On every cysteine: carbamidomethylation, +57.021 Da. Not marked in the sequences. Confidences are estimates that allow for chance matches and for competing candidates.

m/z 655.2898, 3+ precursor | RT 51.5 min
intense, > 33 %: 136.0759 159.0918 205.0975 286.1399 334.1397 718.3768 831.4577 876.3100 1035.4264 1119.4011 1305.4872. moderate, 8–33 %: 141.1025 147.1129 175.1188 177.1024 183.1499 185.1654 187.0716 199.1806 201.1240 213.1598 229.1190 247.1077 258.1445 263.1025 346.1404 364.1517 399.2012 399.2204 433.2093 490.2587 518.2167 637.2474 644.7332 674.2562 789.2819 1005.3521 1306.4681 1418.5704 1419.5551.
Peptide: FGEVILWNESDCDHDK
Estimated confidence: 99%
PTMs: only the fixed ones
Molecular formula: C85H122N22O30S
Peak annotations:
147.1129 → y1
159.0918 → imm(W)
177.1024 → a2
185.1654 → internal VI-CO
187.0716 → internal GE
201.1240 → internal EV-CO
205.0975 → b2
213.1598 → internal VI
229.1190 → internal EV
286.1399 → internal GEV
334.1397 → b3
399.2012 → y3
433.2093 → b4
644.7332 → y10-NH3++
674.2562 → y5
789.2819 → y6
876.3100 → y7
1005.3521 → y8
1119.4011 → y9
1305.4872 → y10
1418.5704 → y11
Looks chimeric with: FDTLIDLSQQK/2 at m/z 654.35, with b2 263.1025, b3 364.1517, y4 490.2587, y6 718.3768, y7 831.4577

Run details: enzyme=trypsin. Fragmentation | HCD.